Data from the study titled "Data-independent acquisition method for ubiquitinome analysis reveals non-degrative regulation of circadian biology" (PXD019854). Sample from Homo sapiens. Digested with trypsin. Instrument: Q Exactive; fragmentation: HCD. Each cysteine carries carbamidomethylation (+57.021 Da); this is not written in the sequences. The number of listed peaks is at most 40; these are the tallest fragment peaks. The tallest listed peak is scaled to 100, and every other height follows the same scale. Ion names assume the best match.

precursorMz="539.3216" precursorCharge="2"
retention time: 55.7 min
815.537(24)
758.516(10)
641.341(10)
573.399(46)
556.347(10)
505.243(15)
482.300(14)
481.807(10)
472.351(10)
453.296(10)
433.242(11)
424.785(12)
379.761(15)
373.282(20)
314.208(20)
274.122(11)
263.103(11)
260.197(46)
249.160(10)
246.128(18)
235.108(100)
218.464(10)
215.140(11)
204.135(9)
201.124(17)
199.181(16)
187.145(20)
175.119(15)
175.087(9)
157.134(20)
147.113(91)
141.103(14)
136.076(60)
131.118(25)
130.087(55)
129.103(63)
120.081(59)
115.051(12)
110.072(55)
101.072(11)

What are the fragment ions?
120.081: imm. F | 129.103: y1-H2O | 130.087: y1-NH3 | 147.113: y1 | 201.124: internal TV | 235.108: a2 | 260.197: y2 | 263.103: b2 | 314.208: internal TVI | 373.282: y3 | 472.351: y4 | 481.807: y7 2+ | 505.243: b3 | 556.347: internal K[GG]TVI | 573.399: y5 | 815.537: y6

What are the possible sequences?
DFK[GG]TVIIK (0.99)

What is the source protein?
Sorting nexin-2 (SNX2, O60749), residues 485 to 492.